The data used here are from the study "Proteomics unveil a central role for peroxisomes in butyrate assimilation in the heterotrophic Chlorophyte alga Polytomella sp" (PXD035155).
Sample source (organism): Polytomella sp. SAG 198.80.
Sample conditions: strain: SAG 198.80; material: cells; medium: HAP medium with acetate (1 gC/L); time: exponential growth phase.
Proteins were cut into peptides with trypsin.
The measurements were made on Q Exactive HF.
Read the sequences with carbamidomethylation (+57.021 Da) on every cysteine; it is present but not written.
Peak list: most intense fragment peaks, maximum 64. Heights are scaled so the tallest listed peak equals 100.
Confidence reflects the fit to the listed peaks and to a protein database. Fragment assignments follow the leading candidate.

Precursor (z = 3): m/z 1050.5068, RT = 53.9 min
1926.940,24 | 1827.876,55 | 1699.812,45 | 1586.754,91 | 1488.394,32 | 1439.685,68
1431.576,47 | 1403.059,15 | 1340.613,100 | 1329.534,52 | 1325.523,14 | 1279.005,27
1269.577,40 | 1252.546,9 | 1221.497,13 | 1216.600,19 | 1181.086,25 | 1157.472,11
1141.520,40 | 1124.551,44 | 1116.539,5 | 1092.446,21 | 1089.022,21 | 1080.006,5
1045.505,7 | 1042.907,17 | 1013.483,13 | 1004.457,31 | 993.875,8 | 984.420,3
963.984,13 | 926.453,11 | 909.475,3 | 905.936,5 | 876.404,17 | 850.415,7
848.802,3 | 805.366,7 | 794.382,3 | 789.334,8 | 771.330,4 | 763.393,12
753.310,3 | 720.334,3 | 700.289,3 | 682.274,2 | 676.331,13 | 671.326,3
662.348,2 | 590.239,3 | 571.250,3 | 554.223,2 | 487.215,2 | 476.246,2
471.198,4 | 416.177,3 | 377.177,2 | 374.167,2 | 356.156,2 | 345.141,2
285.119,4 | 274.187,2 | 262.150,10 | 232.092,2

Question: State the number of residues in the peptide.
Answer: 30 amino acid residues.

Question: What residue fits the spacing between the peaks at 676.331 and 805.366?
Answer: Delta = 129.035; match: glutamate (E) (residue mass 129.043).

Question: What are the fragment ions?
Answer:
232.092	b3
274.187	y2
285.119	b4-H2O
345.141	DTQ internal
356.156	b5-H2O
374.167	b5
416.177	ADTQ internal
590.239	b7
676.331	y6
700.289	b8-H2O
720.334	y13^2
771.330	b9-H2O
789.334	b9
805.366	y7
850.415	y15^2
876.404	y8
905.936	y16-NH3^2
963.984	y17^2
1004.457	y9
1045.505	y18^2
1089.022	y19^2
1124.551	y20^2
1141.520	y10
1181.086	y21^2
1216.600	y22^2
1252.546	y11-NH3
1269.577	y11
1340.613	y12
1439.685	y13
1586.754	y14
1699.812	y15
1827.876	y16
1926.940	y17

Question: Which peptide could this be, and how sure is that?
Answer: SGSAADTQAIASYVQLFVAQHQAESGEEVR
Probability: 99%

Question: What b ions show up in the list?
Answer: b3, b5, b7 and b9.

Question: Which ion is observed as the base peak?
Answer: mz=1340.613; ion=y12; description=the last 12 residues (AQHQAESGEEVR), charge 1+

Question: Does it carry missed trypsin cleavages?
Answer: No missed sites.

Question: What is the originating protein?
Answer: Proteasome subunit beta (PPAR00522_LOCUS15310, A0A7S0VE54, Polytomella parva), residues 61 to 90.